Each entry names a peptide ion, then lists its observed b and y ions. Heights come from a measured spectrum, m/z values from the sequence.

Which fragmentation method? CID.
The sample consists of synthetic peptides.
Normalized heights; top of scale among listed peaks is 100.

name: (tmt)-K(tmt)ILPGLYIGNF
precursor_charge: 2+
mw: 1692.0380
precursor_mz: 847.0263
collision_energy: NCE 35
MZ: [280.129,337.151,450.235,484.339,540.881,587.428,613.298,622.413,678.955,700.512,707.465,764.487,813.596,880.456,967.670,993.540,1080.755,1243.818,1356.902,1413.923]
h: [1,2,2,8,32,8,3,89,34,11,30,100,44,22,3,4,16,14,4,3]
assignment: ["y2","y3","y4","b5^2","b6^2","b1","y5","b7^2","b8^2","b2","b9^2","b10^2","b3","y8","b5","y9","b6","b7","b8","b9"]

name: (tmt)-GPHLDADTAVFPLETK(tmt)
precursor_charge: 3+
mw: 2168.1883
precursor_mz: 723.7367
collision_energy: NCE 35
MZ: [375.211,376.276,408.755,410.729,468.243,477.323,482.289,518.767,531.823,554.285,603.819,606.366,677.354,725.880,749.414,768.411,782.422,816.503,846.943,897.467,935.478,963.571,1062.640,1107.563,1206.632,1353.700]
h: [1,6,19,1,4,15,20,7,2,42,100,12,47,1,1,2,6,73,18,6,1,26,6,2,10,10]
assignment: ["b5^2","y1","y5^2","b6^2","b7^2","y2","y6^2","b8^2","y7^2","b9^2","b10^2","y3","b11^2","b12^2","b5","y12^2","b13^2","y5","b14^2","b15^2","b7","y6","y7","b9","b10","b11"]

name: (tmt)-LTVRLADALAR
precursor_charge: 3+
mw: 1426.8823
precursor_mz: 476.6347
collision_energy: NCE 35
MZ: [175.119,246.156,343.254,350.239,359.240,365.216,406.781,430.277,442.300,443.267,444.302,492.801,499.813,535.332,543.370,545.304,591.874,616.341,627.393,729.425,1069.657]
h: [11,2,5,26,5,1,3,71,11,8,11,2,100,27,17,19,51,12,58,14,1]
assignment: ["y1","y2","b1","b4^2","y3","y7^2","b5^2","y4","b6^2","y8^2","b2","y9^2","b7^2","b8^2","b3","y5","b9^2","y6","b10^2","y7","b8"]

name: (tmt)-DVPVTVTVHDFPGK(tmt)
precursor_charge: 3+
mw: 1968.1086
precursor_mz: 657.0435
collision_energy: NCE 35
MZ: [345.197,376.276,433.297,444.266,465.256,514.790,530.350,589.343,614.848,640.387,646.856,665.372,677.418,714.906,720.390,741.434,763.432,768.917,792.445,797.427,812.967,840.503,929.504,941.551,1028.573,1040.619,1129.620]
h: [4,14,6,9,22,4,100,33,2,18,72,3,48,7,77,11,6,4,37,3,4,11,24,12,2,23,2]
assignment: ["b1","y1","y2","b2","y6^2","y7^2","y3","b9^2","y9^2","b4","b10^2","y10^2","y4","y11^2","b11^2","b5","y12^2","b12^2","y5","b13^2","y13^2","b6","y6","b7","y7","b8","y8"]

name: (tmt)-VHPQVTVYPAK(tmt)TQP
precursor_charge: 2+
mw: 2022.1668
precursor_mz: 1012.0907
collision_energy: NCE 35
MZ: [329.239,345.177,466.298,563.350,617.356,625.858,661.377,666.890,691.409,702.435,730.919,773.472,779.446,790.477,840.006,847.975,870.525,890.530,891.525,954.559,990.593,1033.588,1132.656,1153.657,1233.704,1332.772,1460.831,1557.884,1679.005,1694.943]
h: [21,5,38,6,9,2,5,9,11,10,9,6,15,21,35,21,63,45,18,100,43,27,7,15,20,11,5,42,2,6]
assignment: ["b1","y3","b2","b3","y9^2","b9^2","b10^2","y10^2","b4","y4","y11^2","y5","y12^2","b5","b11^2","y13^2","y6","b12^2","b6","b13^2","b7","y7","y8","b8","y9","y10","y11","y12","b11","y13"]

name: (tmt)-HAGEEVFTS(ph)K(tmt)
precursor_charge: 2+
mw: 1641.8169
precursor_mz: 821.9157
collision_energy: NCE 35
MZ: [367.229,376.276,377.190,426.724,438.266,445.733,495.288,500.258,510.254,543.274,603.286,624.330,634.281,638.805,644.322,753.373,791.390,852.441,890.459,999.510,1019.501,1100.557,1205.565,1267.556,1276.602]
h: [25,91,24,3,25,15,26,5,3,12,13,36,37,2,10,53,100,37,16,30,5,9,13,13,10]
assignment: ["b1","y1","b5^2","b6^2","b2","y5^2","b3","b7^2","y6^2","y2","y8^2","b4","b9^2","y9^2","y3","b5","y4","b6","y5","b7","y6","b8","y8","b9","y9"]

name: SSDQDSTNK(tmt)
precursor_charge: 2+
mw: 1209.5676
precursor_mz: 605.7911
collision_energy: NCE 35
MZ: [290.098,376.276,397.216,418.157,461.246,490.319,518.759,533.184,562.275,591.366,620.216,678.398,721.263,793.425,835.306,921.484,1036.511]
h: [6,60,3,20,22,100,51,49,14,80,9,74,20,66,12,6,5]
assignment: ["b3","y1","y5^2","b4","y6^2","y2","y7^2","b5","y8^2","y3","b6","y4","b7","y5","b8","y6","y7"]

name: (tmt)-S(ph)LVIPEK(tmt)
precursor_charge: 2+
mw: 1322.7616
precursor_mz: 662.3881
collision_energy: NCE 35
MZ: [376.276,397.169,505.318,510.253,602.371,609.321,715.455,722.405,814.524,927.608,948.500]
h: [15,9,1,2,100,26,31,49,13,14,4]
assignment: ["y1","b1","y2","b2","y3","b3","y4","b4","y5","y6","b6"]

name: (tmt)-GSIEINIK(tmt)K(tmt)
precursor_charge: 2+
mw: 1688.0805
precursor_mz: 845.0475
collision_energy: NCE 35
MZ: [287.192,374.224,376.276,480.834,487.308,537.376,601.897,616.350,657.413,658.439,701.955,729.434,733.534,846.618,956.561,960.661,1073.745,1202.787,1313.819,1315.871,1402.903]
h: [6,27,28,4,32,31,12,100,45,12,25,40,68,2,31,80,58,41,27,15,9]
assignment: ["b1","b2","y1","y4^2","b3","y5^2","y6^2","b4","b8^2","y7^2","y8^2","b5","y2","y3","b7","y4","y5","y6","b8","y7","y8"]